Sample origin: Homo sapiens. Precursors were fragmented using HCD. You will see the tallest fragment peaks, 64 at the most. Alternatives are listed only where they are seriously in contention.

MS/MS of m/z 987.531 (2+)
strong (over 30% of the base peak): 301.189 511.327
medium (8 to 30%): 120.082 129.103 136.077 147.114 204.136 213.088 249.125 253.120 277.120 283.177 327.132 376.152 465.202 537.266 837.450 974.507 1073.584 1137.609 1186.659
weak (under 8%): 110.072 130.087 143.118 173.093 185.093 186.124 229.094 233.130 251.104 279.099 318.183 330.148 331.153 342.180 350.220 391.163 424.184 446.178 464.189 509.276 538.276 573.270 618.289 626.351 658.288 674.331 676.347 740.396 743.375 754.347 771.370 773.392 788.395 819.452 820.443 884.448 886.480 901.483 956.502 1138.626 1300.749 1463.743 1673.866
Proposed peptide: GIFENNIIVHPNDPLPGK
Estimated probability: 0.99
PTMs: none
Calculated mass: 1973.0371 Da
Explained intensity: 75%
Bond coverage: 11 of 17
Order not shown by the fragments: G1-F3, E4-I7, P14-L15
Fragment assignments: imm(H) (110.072); imm(F) (120.082); y1-H2O (129.103); y1-NH3 (130.087); a2 (143.118); y1 (147.114); internal DP-CO (185.093); y2-H2O (186.124); y2 (204.136); internal DP (213.088); internal NN (229.094); internal FE-CO (249.125); internal FE (277.120); y3-H2O (283.177); y3 (301.189); b3 (318.183); internal PND (327.132); internal NNI (342.180); internal IVH (350.220); internal FEN (391.163); internal PNDP (424.184); internal HPND (464.189); y5 (511.327); internal PNDPL (537.266); y6 (626.351); b6-NH3 (658.288); y7 (740.396); b7-NH3 (771.370); b7 (788.395); y8 (837.450); b8-NH3 (884.448); b8 (901.483); y9-H2O (956.502); y9 (974.507); y10 (1073.584); b10 (1137.609); y11 (1186.659); b13 (1463.743); b15 (1673.866)